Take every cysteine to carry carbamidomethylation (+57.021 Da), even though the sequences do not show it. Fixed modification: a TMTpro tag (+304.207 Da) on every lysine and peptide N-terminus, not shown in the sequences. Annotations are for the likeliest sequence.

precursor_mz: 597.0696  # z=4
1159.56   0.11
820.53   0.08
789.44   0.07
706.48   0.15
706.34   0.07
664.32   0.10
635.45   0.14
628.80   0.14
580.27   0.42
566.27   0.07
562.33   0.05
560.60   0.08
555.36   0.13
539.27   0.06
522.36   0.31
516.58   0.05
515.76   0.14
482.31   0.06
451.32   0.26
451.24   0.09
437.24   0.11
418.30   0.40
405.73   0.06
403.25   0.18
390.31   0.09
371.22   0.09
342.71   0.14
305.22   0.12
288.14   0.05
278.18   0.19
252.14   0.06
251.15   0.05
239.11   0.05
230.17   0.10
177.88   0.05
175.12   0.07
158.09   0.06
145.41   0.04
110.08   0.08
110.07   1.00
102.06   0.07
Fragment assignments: {"y_1 +K": 451.32, "y_2 +A": 522.36, "y_3 +L": 635.45, "y_4 +A": 706.48, "y_5 +N": 820.53, "b_1 +I": 418.30, "b_2 +H": 555.36, "b_2²⁺": 278.18, "b_3²⁺ +E": 342.71, "b_4²⁺ +G": 371.22, "b_5²⁺ +C": 451.24, "b_6²⁺ +E": 515.76, "b_7 +E": 1159.56, "b_7²⁺": 580.27, "b_8²⁺ +P": 628.80, "b_9²⁺ +A": 664.32, "b_12³⁺ +THN": 560.60, "a_1": 390.31, "int(TH)": 239.11, "imm(E)": 102.06, "imm(H)": 110.07, "tag ion": 305.22}
Hits:
1) IHEGCEEPATHNALAK | confident, 99%
Mods: only the fixed ones
Molecular formula: C90[13C]14H167N25[15N]4O32S
Theoretical neutral mass: 2384.2404 Da
Mass error: +3.7 ppm
Share of listed intensity explained: 76%
Backbone bonds with an ion: 14 of 15
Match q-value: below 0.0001
Neutral mass: 2384.249 Da
Order not shown by the fragments: T10-H11

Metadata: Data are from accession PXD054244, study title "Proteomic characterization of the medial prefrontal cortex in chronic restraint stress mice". The specimen is from Mus musculus. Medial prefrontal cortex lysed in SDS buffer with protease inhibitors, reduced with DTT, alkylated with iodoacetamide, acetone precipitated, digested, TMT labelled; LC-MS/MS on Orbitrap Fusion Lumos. Experimental condition: material: medial prefrontal cortex. Digest: trypsin. Instrument | Orbitrap Fusion Lumos.